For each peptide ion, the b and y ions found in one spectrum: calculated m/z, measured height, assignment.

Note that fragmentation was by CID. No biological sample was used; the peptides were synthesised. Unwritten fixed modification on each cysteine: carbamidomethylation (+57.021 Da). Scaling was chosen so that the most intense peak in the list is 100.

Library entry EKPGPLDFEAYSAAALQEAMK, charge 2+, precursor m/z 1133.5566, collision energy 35
(349.19,1) "y3"
(478.23,2) "y4"
(606.29,2) "y5"
(627.31,2) "y12++"
(719.38,7) "y6"
(737.38,3) "b7"
(738.85,1) "b14++"
(790.41,5) "y7"
(861.45,3) "y8"
(884.45,1) "b8"
(927.95,2) "y17++"
(932.49,3) "y9"
(959.47,1) "b18++"
(1004.99,100) "y19++"
(1013.49,2) "b9"
(1019.52,7) "y10"
(1069.04,9) "y20++"
(1084.53,1) "b10"
(1182.58,5) "y11"
(1253.62,6) "y12"
(1382.66,5) "y13"
(1476.70,2) "b14"
(1529.73,15) "y14"
(1644.76,4) "y15"
(1660.82,2) "b16"
(1854.89,1) "y17"

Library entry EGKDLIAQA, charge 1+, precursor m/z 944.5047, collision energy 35
(315.17,3) "b3"
(430.19,3) "b4"
(515.32,7) "y5"
(543.28,17) "b5"
(630.35,3) "y6"
(656.36,77) "b6"
(727.40,65) "b7"
(758.44,10) "y7"
(815.46,9) "y8"
(855.46,100) "b8"

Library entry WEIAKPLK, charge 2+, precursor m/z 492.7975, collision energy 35
(147.11,2) "y1"
(243.18,2) "y4++"
(260.20,1) "y2"
(316.13,48) "b2"
(335.24,2) "y6++"
(357.25,16) "y3"
(399.76,3) "y7++"
(419.74,1) "b7++"
(429.21,11) "b3"
(485.34,47) "y4"
(500.25,3) "b4"
(556.38,33) "y5"
(628.35,2) "b5"
(669.47,100) "y6"
(798.51,13) "y7"
(838.48,10) "b7"

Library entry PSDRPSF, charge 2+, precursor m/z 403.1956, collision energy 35
(166.09,19) "y1"
(185.09,16) "b2"
(228.61,1) "b4++"
(253.12,3) "y2"
(277.14,3) "b5++"
(300.12,9) "b3"
(311.15,7) "y5++"
(320.66,19) "b6++"
(350.17,12) "y3"
(354.67,5) "y6++"
(456.22,14) "b4"
(506.27,16) "y4"
(553.27,3) "b5"
(621.30,61) "y5"
(640.30,14) "b6"
(708.33,100) "y6"